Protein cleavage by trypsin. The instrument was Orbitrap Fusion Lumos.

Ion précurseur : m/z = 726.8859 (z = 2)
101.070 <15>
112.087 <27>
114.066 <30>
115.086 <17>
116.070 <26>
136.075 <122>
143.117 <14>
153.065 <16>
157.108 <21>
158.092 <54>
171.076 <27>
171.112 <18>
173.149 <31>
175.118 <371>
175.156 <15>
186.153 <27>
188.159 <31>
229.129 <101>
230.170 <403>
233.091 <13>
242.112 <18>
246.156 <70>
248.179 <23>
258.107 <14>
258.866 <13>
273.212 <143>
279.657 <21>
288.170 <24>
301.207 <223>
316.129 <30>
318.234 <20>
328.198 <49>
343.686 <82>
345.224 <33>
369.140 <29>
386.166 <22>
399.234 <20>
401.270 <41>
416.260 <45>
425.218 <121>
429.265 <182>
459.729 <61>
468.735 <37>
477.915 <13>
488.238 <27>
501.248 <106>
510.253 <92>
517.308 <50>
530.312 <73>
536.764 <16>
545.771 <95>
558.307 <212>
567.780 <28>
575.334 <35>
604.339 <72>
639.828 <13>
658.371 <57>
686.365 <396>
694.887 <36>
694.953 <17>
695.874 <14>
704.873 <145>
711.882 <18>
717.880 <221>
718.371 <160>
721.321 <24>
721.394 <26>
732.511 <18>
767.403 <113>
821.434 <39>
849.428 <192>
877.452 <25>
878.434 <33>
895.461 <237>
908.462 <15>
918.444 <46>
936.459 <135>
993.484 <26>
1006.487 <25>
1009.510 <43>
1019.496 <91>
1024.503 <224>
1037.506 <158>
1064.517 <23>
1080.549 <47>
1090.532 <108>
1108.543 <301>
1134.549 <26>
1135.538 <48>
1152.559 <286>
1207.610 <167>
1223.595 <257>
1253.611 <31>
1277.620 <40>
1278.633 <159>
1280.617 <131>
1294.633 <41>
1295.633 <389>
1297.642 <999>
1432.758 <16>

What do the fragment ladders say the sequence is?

Given a precursor m/z of 726.8859 and a charge of 2+, the neutral mass equals 1451.757 Da.

Beginning at water plus a proton (19.018), read the y ions from the C-terminus:
y1 175.118: +156.100 = R
y2 246.156: +71.038 = A
y3 345.224: +99.068 = V
y4 416.260: +71.036 = A
y5 517.308: +101.048 = T
y6 604.339: +87.031 = S
y7 767.403: +163.064 = Y
y8 895.461: +128.058 = Q
y9 1024.503: +129.042 = E
y10 1152.559: +128.056 = Q
Gap from the last y ion to MH+: 300.21 = A with the terminal +229.16

b series (read from the N-terminus; start 1.007, a proton):
b1 301.207: +300.200 = A with the terminal +229.16
b2 429.265: +128.058 = Q
b3 558.307: +129.042 = E
b4 686.365: +128.058 = Q
b5 849.428: +163.063 = Y
b6 936.459: +87.031 = S
b7 1037.506: +101.047 = T
b8 1108.543: +71.037 = A
b9 1207.610: +99.067 = V
From the end of the b ladder to the whole peptide (MH+, less water): 227.14 = a gap consistent with A + R, or L/I + N, or Q + V

Spectrum assigned to (tmt)-AQEQYSTAVAR (calc. 1451.757 Da).

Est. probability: 99%
Matched peaks:
230.170  intact tag
686.365  b4
175.118  y1
1108.543  b8
1152.559  y10
895.461  y8
1024.503  y9
301.207  b1
717.880  precursor-H2O(2+)
558.307  b3
849.428  b5
429.265  b2
1207.610  b9
718.371  precursor-NH3(2+)
1037.506  b7
273.212  a1
936.459  b6
136.075  immonium Y
767.403  y7
1090.532  b8-H2O
229.129  y2-NH3
1019.496  b7-H2O
530.312  a3
604.339  y6
246.156  y2
658.371  a4
158.092  y1-NH3
517.308  y5
328.198  y3-NH3
1135.538  y10-NH3
1080.549  a8
918.444  b6-H2O
416.260  y4
1009.510  a7
401.270  a2
821.434  a5
878.434  y8-NH3
345.224  y3
567.780  y10-H2O(2+)
112.087  immonium R-NH3
1134.549  y10-H2O
877.452  y8-H2O
1006.487  y9-H2O
386.166  int. QEQ
157.108  y1-H2O
399.234  y4-NH3
171.112  int. AV
908.462  a6
101.070  immonium Q
258.107  int. QE
143.117  int. AV-CO